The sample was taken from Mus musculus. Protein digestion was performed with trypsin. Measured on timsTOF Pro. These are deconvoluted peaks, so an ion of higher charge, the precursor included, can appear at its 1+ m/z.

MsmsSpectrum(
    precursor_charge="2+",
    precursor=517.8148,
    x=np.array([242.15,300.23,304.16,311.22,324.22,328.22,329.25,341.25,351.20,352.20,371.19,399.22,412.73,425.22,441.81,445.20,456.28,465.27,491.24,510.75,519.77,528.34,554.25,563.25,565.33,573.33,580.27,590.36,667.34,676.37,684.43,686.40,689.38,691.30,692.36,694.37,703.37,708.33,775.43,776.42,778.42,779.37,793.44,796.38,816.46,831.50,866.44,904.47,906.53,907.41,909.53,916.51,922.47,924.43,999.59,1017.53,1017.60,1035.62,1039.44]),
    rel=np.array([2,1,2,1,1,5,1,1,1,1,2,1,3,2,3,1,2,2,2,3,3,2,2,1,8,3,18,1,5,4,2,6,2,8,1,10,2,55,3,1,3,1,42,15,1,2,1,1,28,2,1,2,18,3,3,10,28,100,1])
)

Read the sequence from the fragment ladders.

From precursor m/z 517.8148 and charge 2+, the neutral mass comes to 1033.615 Da.

We read the y series from the C-terminus, starting from water plus a proton (19.018):
y ion 351.20: +332.18 = residues left unassigned
y ion 565.33: +214.13 = a gap, perhaps L/I + T
y ion 694.37: +129.04 = E
y ion 793.44: +99.07 = V
y ion 906.53: +113.09 = L/I
From the final y ion to the full peptide (MH+): 128.09 = K

Stepping through the b ions from the N-terminus, beginning from a proton (1.007):
b ion 341.25: +340.24 = residues left unassigned
b ion 684.43: +343.18 = residues left unassigned
b ion 831.50: +147.07 = F
What remains between the final b ion and the whole peptide (MH+, less water)? 185.11 = a gap, perhaps G + K

So far the sequence reads KLVE[gap 214.13]F[gap 185.11], with masses in place of the unread parts. Mass does not tell L from I, so L stands for either.

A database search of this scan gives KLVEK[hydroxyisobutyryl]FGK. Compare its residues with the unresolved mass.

214.13 = K[hydroxyisobutyryl] (calculated 214.132)
185.11 = GK (calculated 185.116)
The whole peptide comes to 1033.617 Da, against 1033.615 measured.

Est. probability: 0.90
Labelled peaks:
* 341.25 = b3
* 351.20 = y3
* 491.24 = int. EK[hydroxyisobutyryl]F
* 565.33 = y4
* 676.37 = y5-18
* 684.43 = b5
* 694.37 = y5
* 775.43 = y6-18
* 776.42 = y6-17
* 793.44 = y6
* 831.50 = b6
* 906.53 = y7